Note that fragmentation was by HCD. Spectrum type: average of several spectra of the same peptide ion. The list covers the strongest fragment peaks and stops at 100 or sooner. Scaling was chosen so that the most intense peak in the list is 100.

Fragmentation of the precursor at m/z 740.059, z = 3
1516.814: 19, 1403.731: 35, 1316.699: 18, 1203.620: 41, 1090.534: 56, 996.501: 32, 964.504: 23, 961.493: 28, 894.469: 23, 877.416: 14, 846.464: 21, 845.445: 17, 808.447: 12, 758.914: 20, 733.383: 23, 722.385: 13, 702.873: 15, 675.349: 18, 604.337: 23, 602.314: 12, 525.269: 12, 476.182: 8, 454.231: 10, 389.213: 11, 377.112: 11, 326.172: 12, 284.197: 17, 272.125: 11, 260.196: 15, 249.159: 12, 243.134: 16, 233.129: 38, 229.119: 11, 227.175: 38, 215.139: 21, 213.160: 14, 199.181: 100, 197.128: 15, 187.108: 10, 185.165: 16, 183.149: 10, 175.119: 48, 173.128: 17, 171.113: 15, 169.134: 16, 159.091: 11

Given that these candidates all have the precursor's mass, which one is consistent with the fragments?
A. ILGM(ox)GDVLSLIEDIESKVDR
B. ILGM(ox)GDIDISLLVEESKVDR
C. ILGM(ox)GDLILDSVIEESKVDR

It is A, ILGM(ox)GDVLSLIEDIESKVDR. Matched ions (b and y): 18 for A, 10 for B and 9 for C.

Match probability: 99%
Explained peaks: 175.119 y1 +R; 389.213 y3 +VD; 604.337 y5 +SK; 733.383 y6 +E; 846.464 y7 +I; 961.493 y8 +D; 1090.534 y9 +E; 1203.620 y10 +I; 602.314 y10^2+; 1316.699 y11 +L; 1403.731 y12 +S; 1516.814 y13 +L; 758.914 y13^2+; 808.447 y14^2+ +V; 894.469 y16^2+ +GD; 996.501 y18^2+ +GM(ox); 227.175 b2 +IL; 284.197 b3 +G; 964.504 y18-64^2+; 199.181 a2; 171.113 internal LG; 185.165 internal VL-28; 213.160 internal VL; 215.139 internal IE-28; 229.119 internal DI; 243.134 internal IE; 272.125 internal GDV; 377.112 internal GM(ox)GD